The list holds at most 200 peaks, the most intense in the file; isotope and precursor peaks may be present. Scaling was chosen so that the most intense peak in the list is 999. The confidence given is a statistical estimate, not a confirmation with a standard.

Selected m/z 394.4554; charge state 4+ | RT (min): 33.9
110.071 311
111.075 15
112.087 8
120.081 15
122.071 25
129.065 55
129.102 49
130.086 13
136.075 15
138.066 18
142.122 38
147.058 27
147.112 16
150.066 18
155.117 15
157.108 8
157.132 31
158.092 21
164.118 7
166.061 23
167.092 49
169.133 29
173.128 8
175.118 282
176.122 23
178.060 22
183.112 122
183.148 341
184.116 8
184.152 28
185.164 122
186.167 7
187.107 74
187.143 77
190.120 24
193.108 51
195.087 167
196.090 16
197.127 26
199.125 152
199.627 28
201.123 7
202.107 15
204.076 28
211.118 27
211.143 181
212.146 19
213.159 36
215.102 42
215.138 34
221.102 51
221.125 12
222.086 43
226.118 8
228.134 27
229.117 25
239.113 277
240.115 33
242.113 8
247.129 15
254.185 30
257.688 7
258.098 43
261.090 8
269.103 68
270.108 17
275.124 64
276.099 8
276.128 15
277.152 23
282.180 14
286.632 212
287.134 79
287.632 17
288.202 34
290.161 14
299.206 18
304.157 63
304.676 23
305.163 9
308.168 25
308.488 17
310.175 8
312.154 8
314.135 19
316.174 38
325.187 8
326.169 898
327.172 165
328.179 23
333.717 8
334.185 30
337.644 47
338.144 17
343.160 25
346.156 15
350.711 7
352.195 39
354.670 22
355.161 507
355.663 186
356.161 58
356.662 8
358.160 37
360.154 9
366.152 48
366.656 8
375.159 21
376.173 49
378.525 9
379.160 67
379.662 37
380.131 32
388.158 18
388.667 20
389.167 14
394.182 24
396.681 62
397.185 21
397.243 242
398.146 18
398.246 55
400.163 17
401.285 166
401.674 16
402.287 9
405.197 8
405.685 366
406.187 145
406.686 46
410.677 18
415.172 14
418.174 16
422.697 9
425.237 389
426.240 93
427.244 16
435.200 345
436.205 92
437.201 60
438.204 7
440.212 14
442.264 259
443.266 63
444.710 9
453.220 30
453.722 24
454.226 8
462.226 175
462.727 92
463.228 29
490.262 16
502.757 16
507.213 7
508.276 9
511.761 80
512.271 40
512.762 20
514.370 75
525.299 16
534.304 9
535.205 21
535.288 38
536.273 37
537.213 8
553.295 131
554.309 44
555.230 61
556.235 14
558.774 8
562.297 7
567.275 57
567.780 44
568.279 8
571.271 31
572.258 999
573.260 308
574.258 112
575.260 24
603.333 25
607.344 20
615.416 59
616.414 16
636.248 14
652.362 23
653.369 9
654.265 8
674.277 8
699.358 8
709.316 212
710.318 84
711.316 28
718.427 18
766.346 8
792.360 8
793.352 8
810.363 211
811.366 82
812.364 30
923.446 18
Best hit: PIDVQVITHHMQ[Deamidated]R, probability 99%
Modifications: deamidation on Q12; Protein match: Actin-related protein 3 (ACTR3, P61158); Protein positions: 362-374; Species: Homo sapiens; Measured neutral mass: 1573.792 Da
Matched peaks:
mz,ion
110.071,imm(H)
111.075,imm(H) iso1
112.087,imm(R-NH3)
157.108,y1-H2O+
158.092,y1-NH3+
175.118,y1+
176.122,y1+ iso1
183.148,a2+
184.152,a2+ iso1
185.164,int VI-CO
186.167,int VI-CO iso1
187.107,int DV-CO
187.143,int IT-CO
197.127,int IT-H2O
201.123,int ID-CO
211.118,int TH-CO
211.143,b2+
212.146,b2+ iso1
213.159,int VI
215.102,int DV
215.138,int IT
221.102,int TH-H2O
228.134,int VQ
229.117,int ID
239.113,int TH
240.115,int TH iso1
247.129,int HH-CO
261.090,int MQ[Deamidated]
269.103,int HM
270.108,int HM iso1
275.124,int HH
276.128,int HH iso1
286.632,y4++
287.134,y4++ iso1
287.632,y4++ iso2
304.157,y2+
305.163,y2+ iso1
308.488,y7+++
326.169,b3+
327.172,b3+ iso1
328.179,b3+ iso2
334.185,int ITH-H2O
343.160,int DVQ
352.195,int ITH
355.161,y5++
355.663,y5++ iso1
356.161,y5++ iso2
356.662,y5++ iso3
358.160,int THH-H2O
376.173,int THH
396.681,y6-H2O++
397.185,y6-H2O++ iso1
397.243,a4+
398.146,int HMQ[Deamidated]
398.246,a4+ iso1
405.685,y6++
406.187,y6++ iso1
406.686,y6++ iso2
418.174,y3-NH3+
425.237,b4+
426.240,b4+ iso1
427.244,b4+ iso2
435.200,y3+
436.205,y3+ iso1
442.264,int QVIT
443.266,int QVIT iso1
453.220,y7-H2O++
453.722,y7-H2O++ iso1
454.226,y7-H2O++ iso2
462.226,y7++
462.727,y7++ iso1
463.228,y7++ iso2
502.757,y8-H2O++
507.213,int THHM
511.761,y8++
525.299,a5+
535.205,int HHMQ[Deamidated]
535.288,b5-H2O+
536.273,b5-NH3+
553.295,b5+
555.230,y4-NH3+
556.235,y4-NH3+ iso1
562.297,b10-NH3++
567.275,y9-NH3++
567.780,y9-NH3++ iso1
568.279,y9-NH3++ iso2
572.258,y4+
573.260,y4+ iso1
574.258,y4+ iso2
575.260,y4+ iso3
652.362,b6+
653.369,b6+ iso1
709.316,y5+
710.318,y5+ iso1
711.316,y5+ iso2
792.360,y6-H2O+
810.363,y6+
811.366,y6+ iso1
812.364,y6+ iso2
923.446,y7+

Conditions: Material from Homo sapiens was analysed. Enzymatic digestion was performed using trypsin. The technique used to fragment the peptides was HCD.